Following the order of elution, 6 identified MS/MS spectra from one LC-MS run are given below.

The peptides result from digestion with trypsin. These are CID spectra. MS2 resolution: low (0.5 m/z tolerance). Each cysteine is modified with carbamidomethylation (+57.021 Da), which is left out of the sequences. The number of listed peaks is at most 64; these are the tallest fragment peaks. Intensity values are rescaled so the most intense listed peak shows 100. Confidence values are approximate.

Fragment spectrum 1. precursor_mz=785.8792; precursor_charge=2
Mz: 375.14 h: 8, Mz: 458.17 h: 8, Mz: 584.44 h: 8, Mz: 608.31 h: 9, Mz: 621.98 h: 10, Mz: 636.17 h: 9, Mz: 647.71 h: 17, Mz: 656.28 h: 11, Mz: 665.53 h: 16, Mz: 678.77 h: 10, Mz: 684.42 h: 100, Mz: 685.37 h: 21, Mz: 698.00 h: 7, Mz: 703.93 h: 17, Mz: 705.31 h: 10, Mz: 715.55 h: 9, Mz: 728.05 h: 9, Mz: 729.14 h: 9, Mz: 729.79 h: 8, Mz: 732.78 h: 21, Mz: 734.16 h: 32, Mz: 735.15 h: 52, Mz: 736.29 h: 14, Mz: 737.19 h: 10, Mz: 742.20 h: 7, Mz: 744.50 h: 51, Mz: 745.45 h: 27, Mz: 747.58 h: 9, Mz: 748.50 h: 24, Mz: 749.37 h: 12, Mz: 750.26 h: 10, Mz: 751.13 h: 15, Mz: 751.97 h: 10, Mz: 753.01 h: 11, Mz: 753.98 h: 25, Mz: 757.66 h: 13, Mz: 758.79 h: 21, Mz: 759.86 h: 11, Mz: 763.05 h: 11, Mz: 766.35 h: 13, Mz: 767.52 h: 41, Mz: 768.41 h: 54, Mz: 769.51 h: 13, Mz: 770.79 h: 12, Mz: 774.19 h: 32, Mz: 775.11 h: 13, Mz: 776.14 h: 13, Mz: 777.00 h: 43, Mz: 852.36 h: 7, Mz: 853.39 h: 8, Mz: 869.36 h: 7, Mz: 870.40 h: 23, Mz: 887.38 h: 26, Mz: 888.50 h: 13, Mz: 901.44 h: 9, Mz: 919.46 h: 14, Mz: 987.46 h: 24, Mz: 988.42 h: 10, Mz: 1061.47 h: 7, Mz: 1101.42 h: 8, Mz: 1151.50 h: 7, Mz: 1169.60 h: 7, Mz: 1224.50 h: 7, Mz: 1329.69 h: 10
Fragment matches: 748.50: y(6), 987.46: y(9) +PAA, 1101.42: y(10) +N, 584.44: b(6), 777.00: precursor-H2O^2+, 749.37: y(6) M+1, 988.42: y(9) M+1
Rank 1: LPSTANPAAPDM(+15.99)VDR
Probability correct: 90%
Modifications: oxidation on M12
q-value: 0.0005

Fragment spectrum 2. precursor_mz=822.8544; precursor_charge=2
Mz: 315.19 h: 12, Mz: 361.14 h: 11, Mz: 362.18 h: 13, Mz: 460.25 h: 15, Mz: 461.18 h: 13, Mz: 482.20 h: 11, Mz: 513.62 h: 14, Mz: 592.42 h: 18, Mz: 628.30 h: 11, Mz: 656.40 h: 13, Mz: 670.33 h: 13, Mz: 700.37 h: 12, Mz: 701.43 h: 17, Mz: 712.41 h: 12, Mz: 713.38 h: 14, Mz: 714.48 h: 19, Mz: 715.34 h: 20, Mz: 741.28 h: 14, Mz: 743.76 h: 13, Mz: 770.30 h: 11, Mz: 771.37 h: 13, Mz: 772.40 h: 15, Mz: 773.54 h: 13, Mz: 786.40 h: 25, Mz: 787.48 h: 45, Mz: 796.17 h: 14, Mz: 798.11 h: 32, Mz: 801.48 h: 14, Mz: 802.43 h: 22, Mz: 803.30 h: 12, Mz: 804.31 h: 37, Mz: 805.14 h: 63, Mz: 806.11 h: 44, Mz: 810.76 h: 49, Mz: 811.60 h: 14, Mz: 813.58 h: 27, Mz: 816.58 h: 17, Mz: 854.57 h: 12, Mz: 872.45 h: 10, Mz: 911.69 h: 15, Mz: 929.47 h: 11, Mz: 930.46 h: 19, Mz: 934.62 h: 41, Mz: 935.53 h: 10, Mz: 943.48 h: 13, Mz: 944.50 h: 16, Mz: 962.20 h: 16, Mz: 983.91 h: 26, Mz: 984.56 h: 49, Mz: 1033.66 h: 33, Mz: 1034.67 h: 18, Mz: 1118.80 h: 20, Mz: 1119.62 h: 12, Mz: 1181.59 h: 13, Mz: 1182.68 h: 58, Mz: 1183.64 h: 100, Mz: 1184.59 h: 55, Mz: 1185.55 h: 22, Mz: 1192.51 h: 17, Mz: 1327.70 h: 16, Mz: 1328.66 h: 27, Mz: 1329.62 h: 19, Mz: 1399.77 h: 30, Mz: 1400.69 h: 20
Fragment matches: 805.14: y(7), 934.62: y(8) +E, 1192.51: y(12), 670.33: y(13)^2+ +F, 482.20: a(5), 935.53: y(8) M+1
Rank 1: GTFFGGGSEGEVEDEK
Probability correct: 90%
Modifications: none
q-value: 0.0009

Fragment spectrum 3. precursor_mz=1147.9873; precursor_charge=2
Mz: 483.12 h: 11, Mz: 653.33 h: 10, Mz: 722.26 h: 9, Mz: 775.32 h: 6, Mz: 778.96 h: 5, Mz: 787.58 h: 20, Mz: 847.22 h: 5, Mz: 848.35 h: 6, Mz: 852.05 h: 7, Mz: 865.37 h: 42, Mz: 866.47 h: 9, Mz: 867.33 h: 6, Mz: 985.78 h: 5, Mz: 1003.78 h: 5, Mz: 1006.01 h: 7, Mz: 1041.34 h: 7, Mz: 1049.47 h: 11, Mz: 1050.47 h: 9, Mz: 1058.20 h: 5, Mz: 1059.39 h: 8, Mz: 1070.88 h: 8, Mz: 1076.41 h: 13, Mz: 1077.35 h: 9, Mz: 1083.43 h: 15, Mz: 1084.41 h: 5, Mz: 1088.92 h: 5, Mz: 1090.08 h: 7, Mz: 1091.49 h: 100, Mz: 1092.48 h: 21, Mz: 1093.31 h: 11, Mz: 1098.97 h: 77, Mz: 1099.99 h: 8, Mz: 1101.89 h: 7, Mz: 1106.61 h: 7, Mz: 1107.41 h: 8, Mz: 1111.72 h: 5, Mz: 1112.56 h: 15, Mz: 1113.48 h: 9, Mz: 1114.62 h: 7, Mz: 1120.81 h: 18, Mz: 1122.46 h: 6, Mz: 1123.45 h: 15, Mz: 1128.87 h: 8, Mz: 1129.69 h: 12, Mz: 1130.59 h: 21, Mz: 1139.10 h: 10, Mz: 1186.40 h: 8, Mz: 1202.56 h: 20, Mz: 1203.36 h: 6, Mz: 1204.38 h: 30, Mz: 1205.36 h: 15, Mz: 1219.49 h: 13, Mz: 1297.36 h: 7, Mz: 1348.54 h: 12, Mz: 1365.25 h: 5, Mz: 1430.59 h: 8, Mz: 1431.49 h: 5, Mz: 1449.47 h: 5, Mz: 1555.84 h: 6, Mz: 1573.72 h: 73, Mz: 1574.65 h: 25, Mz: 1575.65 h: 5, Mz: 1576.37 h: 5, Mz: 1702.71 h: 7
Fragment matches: 653.33: y(5), 865.37: y(7) +PD, 1091.49: y(9) +PE, 1219.49: y(10) +Q, 1348.54: y(11) +E, 1573.72: y(13) +PQ, 787.58: y(13)^2+, 1702.71: y(14) +E, 852.05: y(14)^2+, 722.26: b(6), 1076.41: b(9) +PQE, 1204.38: b(10) +Q, 1430.59: b(12) +PE, 848.35: y(7)-NH3, 1202.56: y(10)-NH3, 1059.39: b(9)-NH3, 1186.40: b(10)-H2O, 1139.10: precursor-H2O^2+, 866.47: y(7) M+1, 1077.35: b(9) M+1, 1092.48: y(9) M+1, 1203.36: y(10)-NH3 M+1, 1205.36: b(10) M+1, 1431.49: b(12) M+1, 1574.65: y(13) M+1
Rank 1: QDGEYEPQEQPEPDTDYVR
Probability correct: 90%
Modifications: none
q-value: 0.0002

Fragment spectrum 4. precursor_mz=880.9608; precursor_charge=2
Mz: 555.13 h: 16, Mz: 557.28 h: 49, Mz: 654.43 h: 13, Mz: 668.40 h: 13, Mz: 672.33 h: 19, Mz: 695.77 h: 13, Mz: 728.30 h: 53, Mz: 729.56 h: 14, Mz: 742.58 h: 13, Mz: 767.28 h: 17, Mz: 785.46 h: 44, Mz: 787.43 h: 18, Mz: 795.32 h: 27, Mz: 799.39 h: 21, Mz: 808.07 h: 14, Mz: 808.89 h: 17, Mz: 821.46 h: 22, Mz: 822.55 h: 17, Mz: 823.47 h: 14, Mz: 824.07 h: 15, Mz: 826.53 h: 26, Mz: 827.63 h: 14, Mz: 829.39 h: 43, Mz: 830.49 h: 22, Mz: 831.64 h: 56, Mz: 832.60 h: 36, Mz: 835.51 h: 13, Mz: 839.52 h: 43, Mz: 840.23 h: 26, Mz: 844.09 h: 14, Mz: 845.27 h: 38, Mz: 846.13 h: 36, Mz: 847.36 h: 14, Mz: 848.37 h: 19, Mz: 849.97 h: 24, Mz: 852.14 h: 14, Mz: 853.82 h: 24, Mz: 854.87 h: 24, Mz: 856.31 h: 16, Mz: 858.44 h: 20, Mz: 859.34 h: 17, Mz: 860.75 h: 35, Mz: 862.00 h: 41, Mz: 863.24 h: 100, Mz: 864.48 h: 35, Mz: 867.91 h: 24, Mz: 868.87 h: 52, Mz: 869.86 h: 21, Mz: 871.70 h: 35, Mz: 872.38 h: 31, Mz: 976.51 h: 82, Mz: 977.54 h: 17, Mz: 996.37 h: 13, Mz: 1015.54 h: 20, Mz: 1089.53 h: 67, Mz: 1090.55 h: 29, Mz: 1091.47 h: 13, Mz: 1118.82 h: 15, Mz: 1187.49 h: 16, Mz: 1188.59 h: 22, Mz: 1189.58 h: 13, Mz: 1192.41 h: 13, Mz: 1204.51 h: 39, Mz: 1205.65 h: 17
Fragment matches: 557.28: y(5), 728.30: y(7) +GN, 829.39: y(8) +T, 976.51: y(9) +F, 1089.53: y(10) +I, 1188.59: y(11) +V, 831.64: y(16)^2+, 672.33: b(7), 785.46: b(8) +I, 1204.51: b(12), 1015.54: b(10)-H2O, 871.70: precursor-H2O^2+, 830.49: y(8) M+1, 977.54: y(9) M+1, 1189.58: y(11) M+1, 1205.65: b(12) M+1
Rank 1: VSTDGLVIFTGNPGQQK
Probability correct: 99%
Modifications: none
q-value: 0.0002

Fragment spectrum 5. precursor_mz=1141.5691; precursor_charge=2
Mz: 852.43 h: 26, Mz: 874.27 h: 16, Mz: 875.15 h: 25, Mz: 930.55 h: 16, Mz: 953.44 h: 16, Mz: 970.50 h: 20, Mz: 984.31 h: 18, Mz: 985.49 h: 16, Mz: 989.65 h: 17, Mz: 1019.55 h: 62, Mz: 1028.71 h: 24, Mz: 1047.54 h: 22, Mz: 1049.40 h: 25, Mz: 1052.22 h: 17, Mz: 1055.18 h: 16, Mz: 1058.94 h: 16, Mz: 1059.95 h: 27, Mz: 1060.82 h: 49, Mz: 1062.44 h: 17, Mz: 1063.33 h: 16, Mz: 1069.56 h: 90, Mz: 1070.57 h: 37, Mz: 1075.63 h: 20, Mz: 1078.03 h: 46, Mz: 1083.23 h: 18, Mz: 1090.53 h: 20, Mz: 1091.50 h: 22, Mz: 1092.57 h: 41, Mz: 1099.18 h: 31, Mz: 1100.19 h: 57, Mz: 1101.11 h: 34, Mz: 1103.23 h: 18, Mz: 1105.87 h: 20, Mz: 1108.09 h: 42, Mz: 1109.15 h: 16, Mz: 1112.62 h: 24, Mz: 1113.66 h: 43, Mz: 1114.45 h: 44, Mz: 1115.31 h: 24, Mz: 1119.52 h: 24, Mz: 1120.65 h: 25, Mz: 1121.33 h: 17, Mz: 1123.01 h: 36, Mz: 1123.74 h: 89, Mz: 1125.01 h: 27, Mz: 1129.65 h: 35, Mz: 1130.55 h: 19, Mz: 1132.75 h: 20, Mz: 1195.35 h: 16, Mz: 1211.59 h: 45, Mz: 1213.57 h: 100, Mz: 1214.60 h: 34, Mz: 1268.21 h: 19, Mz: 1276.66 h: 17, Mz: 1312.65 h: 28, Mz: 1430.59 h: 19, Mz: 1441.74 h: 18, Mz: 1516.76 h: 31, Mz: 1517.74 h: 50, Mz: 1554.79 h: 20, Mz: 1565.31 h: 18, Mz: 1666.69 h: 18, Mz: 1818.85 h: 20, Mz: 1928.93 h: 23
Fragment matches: 852.43: y(7), 1213.57: y(10) +PTY, 1312.65: y(11) +V, 1441.74: y(12) +E, 1554.79: y(13) +L, 1928.93: y(16) +PYN, 970.50: b(9), 1069.56: b(10) +V, 1430.59: b(13) +PTY, 1517.74: b(14) +S, 953.44: b(9)-NH3, 1132.75: precursor-H2O^2+, 1070.57: b(10) M+1, 1214.60: y(10) M+1
Rank 1: KGPAPYNLEVPTYSFLEDNK
Probability correct: 90%
Modifications: none
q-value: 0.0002

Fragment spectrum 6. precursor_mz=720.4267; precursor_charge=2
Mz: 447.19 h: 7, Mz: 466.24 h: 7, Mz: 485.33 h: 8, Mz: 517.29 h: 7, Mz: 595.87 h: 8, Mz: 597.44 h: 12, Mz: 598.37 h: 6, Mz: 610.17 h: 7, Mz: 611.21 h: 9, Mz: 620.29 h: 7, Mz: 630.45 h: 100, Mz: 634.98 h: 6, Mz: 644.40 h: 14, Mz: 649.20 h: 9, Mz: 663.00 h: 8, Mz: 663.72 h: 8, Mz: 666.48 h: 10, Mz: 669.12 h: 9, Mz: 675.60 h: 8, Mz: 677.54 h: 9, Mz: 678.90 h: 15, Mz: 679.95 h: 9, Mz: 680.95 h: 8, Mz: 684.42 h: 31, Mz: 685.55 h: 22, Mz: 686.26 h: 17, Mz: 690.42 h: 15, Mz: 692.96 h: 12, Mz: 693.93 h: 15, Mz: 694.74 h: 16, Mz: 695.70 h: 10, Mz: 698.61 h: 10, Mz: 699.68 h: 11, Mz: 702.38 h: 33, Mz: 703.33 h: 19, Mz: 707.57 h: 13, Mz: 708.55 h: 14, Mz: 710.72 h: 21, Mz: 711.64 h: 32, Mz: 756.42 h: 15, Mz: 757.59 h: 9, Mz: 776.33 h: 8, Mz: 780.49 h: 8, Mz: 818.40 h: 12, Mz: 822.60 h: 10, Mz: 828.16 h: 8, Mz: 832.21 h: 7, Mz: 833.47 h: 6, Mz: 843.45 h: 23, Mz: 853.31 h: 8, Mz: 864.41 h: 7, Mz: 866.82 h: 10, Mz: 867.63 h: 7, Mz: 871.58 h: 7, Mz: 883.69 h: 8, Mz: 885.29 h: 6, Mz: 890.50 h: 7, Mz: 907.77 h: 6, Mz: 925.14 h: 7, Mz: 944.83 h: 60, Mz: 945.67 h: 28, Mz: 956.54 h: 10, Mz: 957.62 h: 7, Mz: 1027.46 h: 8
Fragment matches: 447.19: y(4), 756.42: y(7) +PVI, 843.45: y(8) +S, 956.54: y(9) +L, 597.44: b(6), 684.42: b(7) +S, 466.24: b(5)-H2O, 666.48: b(7)-H2O, 711.64: precursor-H2O^2+, 757.59: y(7) M+1, 957.62: y(9) M+1
Rank 1: SLVIALSPVIDNAK
Probability correct: 90%
Modifications: none
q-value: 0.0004